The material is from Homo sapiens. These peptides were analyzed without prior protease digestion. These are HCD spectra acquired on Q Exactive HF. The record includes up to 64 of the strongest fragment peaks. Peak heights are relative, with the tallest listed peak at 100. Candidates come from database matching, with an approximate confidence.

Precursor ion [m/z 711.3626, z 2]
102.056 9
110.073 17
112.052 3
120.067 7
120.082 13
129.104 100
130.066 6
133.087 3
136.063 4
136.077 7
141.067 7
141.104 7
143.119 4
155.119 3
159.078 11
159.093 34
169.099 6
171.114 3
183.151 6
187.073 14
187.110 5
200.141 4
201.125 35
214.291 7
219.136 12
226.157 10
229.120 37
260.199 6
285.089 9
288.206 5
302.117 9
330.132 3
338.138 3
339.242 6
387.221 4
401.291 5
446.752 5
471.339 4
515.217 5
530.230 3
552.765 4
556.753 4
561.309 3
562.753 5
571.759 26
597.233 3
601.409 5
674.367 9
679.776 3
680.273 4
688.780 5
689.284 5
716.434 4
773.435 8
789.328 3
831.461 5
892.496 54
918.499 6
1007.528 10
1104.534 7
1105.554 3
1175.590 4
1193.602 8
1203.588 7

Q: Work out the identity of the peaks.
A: 120.067 (y1 +T), 219.136 (y2 +V), 892.496 (y8), 446.752 (y8^2+), 1007.528 (y9 +D), 1193.602 (y10 +W), 229.120 (b2 +VE), 530.230 (b4 +WD), 552.765 (b9^2+), 1203.588 (b10 +V), 102.056 (y1-18), 1175.590 (y10-18), 201.125 (a2), 674.367 (PTGRYV internal), 136.077 (imm. Y), 159.093 (imm. W)

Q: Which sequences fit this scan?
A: VEWDPTGRYVVT (prob. 0.99)